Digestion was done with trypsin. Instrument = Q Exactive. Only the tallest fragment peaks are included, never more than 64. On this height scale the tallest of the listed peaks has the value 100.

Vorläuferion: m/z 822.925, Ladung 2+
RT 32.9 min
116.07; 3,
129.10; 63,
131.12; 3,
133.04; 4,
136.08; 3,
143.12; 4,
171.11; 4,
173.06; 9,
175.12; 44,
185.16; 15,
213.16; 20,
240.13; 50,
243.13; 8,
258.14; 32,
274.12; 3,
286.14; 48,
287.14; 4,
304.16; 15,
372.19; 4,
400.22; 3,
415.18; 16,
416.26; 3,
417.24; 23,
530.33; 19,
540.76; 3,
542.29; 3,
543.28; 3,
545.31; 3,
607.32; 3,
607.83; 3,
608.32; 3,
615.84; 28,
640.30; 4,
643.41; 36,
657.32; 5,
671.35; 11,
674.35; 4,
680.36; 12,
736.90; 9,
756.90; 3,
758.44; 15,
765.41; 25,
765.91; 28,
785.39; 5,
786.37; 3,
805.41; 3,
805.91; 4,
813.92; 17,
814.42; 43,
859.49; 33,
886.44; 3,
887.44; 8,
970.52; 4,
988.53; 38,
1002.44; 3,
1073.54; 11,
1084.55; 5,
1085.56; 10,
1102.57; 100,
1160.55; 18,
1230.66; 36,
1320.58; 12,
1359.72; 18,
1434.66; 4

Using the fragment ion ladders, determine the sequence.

The precursor m/z of 822.925 at charge 2+ translates to a neutral mass of 1643.835 Da.

y ladder, starting at 19.018 for water plus a proton, read from the C-terminus:
y1 175.12: +156.10 = R
y2 304.16: +129.04 = E
y3 417.24: +113.08 = L/I
y4 530.33: +113.09 = L/I
y5 643.41: +113.08 = L/I
y6 758.44: +115.03 = D
y7 859.49: +101.05 = T
y8 988.53: +129.04 = E
y9 1102.57: +114.04 = N
y10 1230.66: +128.09 = K
Delta mass, final y ion to intact peptide (MH+): 414.18 = an unresolved gap

The b ions, taken from the N-terminus, build up from a proton (1.007):
b2 173.06: +172.05 = maybe D + G; order not shown
b3 286.14: +113.08 = L/I
b4 415.18: +129.04 = E
b5 543.28: +128.10 = K
b6 657.32: +114.04 = N
b7 786.37: +129.05 = E
b9 1002.44: +216.07 = maybe D + T, or E + S; order not shown

Sequence with mass gaps: <172.05>LEKNETDLLLER. I and L are not distinguished.

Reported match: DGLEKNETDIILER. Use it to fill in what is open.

172.05 Da is DG, whose residues add up to 172.048.
Total: 1643.837 Da calculated, 1643.835 Da from the precursor.

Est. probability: 0.99
Peak identities: 143.12 int GL-CO; 171.11 int GL; 173.06 b_2; 175.12 y_1; 243.13 int LE; 258.14 a_3; 286.14 b_3; 287.14 y_2-NH3; 304.16 y_2; 372.19 int EKN; 400.22 y_3-NH3; 415.18 b_4; 417.24 y_3; 530.33 y_4; 543.28 b_5; 607.32 y_10-NH3²⁺; 607.83 y_10-NH3²⁺ 13C; 615.84 y_10²⁺; 640.30 b_6-NH3; 643.41 y_5; 657.32 b_6; 671.35 b_12²⁺; 680.36 y_11²⁺; 736.90 y_12²⁺; 756.90 y_13-NH3²⁺; 758.44 y_6; 765.41 y_13²⁺; 765.91 y_13²⁺ 13C; 786.37 b_7; 813.92 precursor-H2O²⁺; 814.42 precursor-NH3²⁺; 859.49 y_7; 970.52 y_8-H2O; 988.53 y_8; 1002.44 b_9; 1085.56 y_9-NH3; 1102.57 y_9; 1230.66 y_10; 1359.72 y_11